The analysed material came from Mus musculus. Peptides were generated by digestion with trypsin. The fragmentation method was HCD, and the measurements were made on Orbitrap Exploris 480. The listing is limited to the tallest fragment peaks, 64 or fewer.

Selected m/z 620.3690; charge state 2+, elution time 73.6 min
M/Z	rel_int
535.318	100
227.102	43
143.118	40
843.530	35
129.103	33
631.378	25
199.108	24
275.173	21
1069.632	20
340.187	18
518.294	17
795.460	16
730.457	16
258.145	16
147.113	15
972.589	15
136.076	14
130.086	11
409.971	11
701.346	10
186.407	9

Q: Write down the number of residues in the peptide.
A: It contains 11 residues.

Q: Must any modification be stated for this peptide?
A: No modification to report.

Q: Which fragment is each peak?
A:
y1 +K	147.113
y2 +Q	275.173
y4 +KD	518.294
y5 +L	631.378
y6 +V	730.457
y7 +L	843.530
y8 +E	972.589
y9 +P	1069.632
y9++	535.318
y1-H2O	129.103
y1-NH3	130.086
y2-NH3	258.145
a2	143.118
int. PE-CO	199.108
int. PE	227.102
int. IPE	340.187

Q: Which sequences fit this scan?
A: GIPELVLKDQK - 0.99

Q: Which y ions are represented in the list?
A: y1, y2, y4, y5, y6, y7, y8 and y9.

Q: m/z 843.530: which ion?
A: m/z 843.530 is labelled y7, which refers to the last 7 residues (LVLKDQK), charge 1+.